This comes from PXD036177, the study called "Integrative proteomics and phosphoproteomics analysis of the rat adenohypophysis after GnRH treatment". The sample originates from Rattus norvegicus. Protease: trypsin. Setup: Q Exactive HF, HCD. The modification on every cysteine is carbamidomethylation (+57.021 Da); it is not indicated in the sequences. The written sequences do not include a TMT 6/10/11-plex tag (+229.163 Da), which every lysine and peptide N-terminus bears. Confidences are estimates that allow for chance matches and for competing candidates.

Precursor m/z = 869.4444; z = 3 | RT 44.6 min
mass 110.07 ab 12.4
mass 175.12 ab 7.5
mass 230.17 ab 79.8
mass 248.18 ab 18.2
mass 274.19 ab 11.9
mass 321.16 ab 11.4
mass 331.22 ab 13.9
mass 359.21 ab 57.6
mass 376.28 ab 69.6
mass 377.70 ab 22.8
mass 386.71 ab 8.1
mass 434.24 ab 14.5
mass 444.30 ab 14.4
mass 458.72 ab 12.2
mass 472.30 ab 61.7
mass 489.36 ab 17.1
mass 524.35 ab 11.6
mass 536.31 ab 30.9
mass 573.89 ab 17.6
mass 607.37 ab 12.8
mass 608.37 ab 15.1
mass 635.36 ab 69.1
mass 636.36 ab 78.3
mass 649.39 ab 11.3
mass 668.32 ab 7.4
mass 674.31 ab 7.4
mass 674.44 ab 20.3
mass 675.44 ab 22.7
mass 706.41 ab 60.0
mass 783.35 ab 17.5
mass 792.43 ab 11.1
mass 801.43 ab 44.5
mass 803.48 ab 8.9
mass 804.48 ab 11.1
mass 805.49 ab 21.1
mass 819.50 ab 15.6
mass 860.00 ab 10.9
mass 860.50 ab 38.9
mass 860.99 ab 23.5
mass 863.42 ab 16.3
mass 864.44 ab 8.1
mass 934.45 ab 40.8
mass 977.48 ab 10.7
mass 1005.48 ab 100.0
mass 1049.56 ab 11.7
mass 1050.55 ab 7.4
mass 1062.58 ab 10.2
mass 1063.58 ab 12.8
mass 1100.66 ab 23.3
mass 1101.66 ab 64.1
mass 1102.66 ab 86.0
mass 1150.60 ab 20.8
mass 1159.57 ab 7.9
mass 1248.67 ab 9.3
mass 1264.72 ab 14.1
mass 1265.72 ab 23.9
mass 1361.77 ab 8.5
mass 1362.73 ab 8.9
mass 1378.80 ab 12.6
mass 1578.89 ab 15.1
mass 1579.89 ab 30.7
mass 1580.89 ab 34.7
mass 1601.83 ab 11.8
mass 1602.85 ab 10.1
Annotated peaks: 376.28 y1; 536.31 y2; 649.39 y3; 706.41 y4; 819.50 y5; 1049.56 y7; 1150.60 y8; 1601.83 y13; 801.43 y13++; 863.42 b6; 934.45 b7; 1005.48 b8; 1159.57 b10; 792.43 y13-H2O++; 230.17 tag ion
Ranking:
- SPTSCTAAPGPSLTDDIGLCK - 0.99
PTMs: only the fixed ones
Matched intensity: 33%
Bonds covered: 11 of 20
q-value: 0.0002
Observed mass: 2605.311 Da
Order not shown by the fragments: S1-T6, P9-G10, P11-L13
Looks chimeric with: ELYPSLEGQLK, charge 2, m/z 868.01; its peaks: 472.30 b2; 489.36 y2; 635.36 b3; 674.44 y4; 803.48 y5; 1100.66 y8